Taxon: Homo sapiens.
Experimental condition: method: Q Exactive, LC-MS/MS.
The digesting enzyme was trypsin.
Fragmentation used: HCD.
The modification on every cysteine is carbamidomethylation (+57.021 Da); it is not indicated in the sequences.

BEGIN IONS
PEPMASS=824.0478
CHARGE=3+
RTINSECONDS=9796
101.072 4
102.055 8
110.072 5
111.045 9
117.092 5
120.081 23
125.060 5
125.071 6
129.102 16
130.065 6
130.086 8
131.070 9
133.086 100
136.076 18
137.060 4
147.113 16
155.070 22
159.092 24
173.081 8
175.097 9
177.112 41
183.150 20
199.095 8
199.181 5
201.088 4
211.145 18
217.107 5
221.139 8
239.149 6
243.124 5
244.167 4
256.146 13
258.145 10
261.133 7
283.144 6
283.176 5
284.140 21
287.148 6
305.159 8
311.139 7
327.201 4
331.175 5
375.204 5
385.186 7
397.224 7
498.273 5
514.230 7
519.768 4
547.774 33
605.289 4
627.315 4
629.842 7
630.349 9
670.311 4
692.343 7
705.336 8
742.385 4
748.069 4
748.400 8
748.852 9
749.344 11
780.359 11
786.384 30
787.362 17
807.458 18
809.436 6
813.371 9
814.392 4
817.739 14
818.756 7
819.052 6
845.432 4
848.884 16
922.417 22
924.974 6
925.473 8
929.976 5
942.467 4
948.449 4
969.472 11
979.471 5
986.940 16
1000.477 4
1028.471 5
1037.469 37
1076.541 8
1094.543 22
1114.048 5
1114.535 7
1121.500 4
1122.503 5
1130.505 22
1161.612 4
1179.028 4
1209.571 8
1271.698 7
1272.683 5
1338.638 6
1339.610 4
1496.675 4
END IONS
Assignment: LPWTEFAESAEDGPTTRFCQK
Est. probability: 99%
Not ruled out: none found
Monoisotopic mass: 2469.1271 Da | Error: -2.2 ppm | Protein: Beta-ureidopropionase (UPB1, Q9UBR1) | Protein positions: 133-153 | Organism: Homo sapiens | Precursor neutral mass: 2469.122 Da | Stretches of unproven order: A10-E11, G13-Q20
Fragment ions:
mz,ion
101.072,imm(Q)
102.055,imm(E)
120.081,imm(F)
129.102,y1-H2O+
130.086,y1-NH3+
147.113,y1+
159.092,imm(W)
183.150,a2+
211.145,b2+
258.145,y2-NH3+
385.186,internal-PWT
397.224,b3+
498.273,b4+
514.230,internal-PWTE
547.774,y9++
605.289,y10++
627.315,b5+
705.336,y12++
748.852,y13++
813.371,y14++
848.884,y15++
922.417,y16++
986.940,y17++
1037.469,y18++
1076.541,y9-H2O+
1094.543,y9+
1121.500,y19-H2O++
1130.505,y19++
1179.028,y20++
1209.571,y10+
1496.675,y13+